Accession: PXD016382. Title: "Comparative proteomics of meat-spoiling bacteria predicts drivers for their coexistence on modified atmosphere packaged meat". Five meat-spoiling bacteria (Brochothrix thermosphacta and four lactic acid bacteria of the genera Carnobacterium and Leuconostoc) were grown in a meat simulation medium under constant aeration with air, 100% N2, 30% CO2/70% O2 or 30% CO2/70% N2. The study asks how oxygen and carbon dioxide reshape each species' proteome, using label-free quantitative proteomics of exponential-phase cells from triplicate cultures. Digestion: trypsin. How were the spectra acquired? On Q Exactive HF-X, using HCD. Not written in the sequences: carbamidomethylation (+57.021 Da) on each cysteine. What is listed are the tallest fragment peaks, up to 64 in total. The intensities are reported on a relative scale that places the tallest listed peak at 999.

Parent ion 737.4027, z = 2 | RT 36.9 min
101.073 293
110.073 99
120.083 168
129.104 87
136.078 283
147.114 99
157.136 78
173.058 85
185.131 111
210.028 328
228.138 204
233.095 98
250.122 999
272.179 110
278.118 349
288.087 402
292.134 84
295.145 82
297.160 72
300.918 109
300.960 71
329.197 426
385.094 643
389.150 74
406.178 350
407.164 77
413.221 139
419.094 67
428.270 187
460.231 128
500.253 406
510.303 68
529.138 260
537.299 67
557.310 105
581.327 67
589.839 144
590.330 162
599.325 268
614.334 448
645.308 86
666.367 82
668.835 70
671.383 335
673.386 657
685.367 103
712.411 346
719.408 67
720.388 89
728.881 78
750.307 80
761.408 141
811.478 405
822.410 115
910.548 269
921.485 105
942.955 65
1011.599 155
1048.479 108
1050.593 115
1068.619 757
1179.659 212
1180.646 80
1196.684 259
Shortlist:
#1 NYQGTVVLVSHEK - near certain, 99%
Chemical formula: C65H104N18O21
Theoretical neutral mass: 1472.7623 Da
Mass error: +19.3 ppm
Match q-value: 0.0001
Measured neutral mass: 1472.791 Da
Stretches of unproven order: N1-Y2, H11-E12
Peak labels:
147.114 y1
413.221 y3
500.253 y4
599.325 y5
712.411 y6
811.478 y7
910.548 y8
1011.599 y9
1068.619 y10
1196.684 y11
278.118 b2
406.178 b3
129.104 y1-H2O
1179.659 y11-NH3
589.839 y11-H2O²⁺
590.330 y11-NH3²⁺
389.150 b3-NH3
645.308 b6-H2O
250.122 a2
728.881 prec-NH3²⁺
292.134 internal YQ
101.073 imm Q
110.073 imm H
136.078 imm Y